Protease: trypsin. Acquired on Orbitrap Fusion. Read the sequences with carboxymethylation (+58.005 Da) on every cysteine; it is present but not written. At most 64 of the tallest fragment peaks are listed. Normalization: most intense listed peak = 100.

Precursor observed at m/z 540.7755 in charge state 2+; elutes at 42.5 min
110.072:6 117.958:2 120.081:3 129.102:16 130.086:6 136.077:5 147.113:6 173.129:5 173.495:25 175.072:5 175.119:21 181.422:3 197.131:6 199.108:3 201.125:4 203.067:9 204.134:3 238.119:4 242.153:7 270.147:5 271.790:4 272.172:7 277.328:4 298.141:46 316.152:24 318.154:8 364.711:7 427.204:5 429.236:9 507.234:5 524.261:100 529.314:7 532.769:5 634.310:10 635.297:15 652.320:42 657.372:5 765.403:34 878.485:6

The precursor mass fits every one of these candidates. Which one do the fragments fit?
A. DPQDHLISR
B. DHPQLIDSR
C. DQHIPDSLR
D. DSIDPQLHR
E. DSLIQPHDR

Option E. b and y ions with a match: 1 for A, 1 for B, 1 for C, 5 for D and 9 for E.

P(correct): 0.99
Peak annotations: 175.119 -> y1; 427.204 -> y3; 524.261 -> y4; 652.320 -> y5; 765.403 -> y6; 878.485 -> y7; 203.067 -> b2; 316.152 -> b3; 429.236 -> b4; 507.234 -> y4-NH3; 634.310 -> y5-H2O; 635.297 -> y5-NH3; 318.154 -> y5-NH3^2; 298.141 -> b3-H2O; 175.072 -> a2; 173.129 -> int SL-CO; 201.125 -> int SL; 110.072 -> Imm-H